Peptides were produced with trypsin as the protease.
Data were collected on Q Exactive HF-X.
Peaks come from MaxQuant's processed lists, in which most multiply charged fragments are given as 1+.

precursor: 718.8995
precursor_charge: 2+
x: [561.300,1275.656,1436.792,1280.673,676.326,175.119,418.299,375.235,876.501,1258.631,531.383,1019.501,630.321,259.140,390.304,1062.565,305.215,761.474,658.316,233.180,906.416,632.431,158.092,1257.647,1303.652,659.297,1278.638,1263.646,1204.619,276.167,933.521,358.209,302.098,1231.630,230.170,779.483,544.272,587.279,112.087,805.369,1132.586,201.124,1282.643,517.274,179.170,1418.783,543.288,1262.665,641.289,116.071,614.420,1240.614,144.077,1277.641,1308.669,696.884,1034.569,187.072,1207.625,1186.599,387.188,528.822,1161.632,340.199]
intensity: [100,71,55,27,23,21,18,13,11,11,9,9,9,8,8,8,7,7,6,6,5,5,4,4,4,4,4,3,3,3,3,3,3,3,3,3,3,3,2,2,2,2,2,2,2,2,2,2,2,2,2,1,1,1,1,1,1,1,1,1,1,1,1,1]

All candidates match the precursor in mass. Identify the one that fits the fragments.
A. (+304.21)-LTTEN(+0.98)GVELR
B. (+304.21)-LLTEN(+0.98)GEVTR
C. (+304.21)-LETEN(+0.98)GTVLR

B, namely (+304.21)-LLTEN(+0.98)GEVTR.

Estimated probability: 99%
Peak assignments: 112.087 immonium R-NH3, 158.092 y1-NH3, 175.119 y1, 187.072 internal GE, 201.124 internal VT, 259.140 y2-NH3, 276.167 y2, 302.098 internal EN(+0.98)G, 305.215 cleaved tag, 358.209 y3-NH3, 375.235 y3, 387.188 internal GEVT, 390.304 a1, 418.299 b1, 531.383 b2, 543.288 y5-H2O, 544.272 y5-NH3, 561.300 y5, 614.420 b3-H2O, 632.431 b3, 658.316 y6-H2O, 659.297 y6-NH3, 676.326 y6, 761.474 b4, 805.369 y7, 876.501 b5, 906.416 y8, 933.521 b6, 1019.501 y9, 1034.569 a7, 1062.565 b7, 1161.632 b8, 1436.792 precursor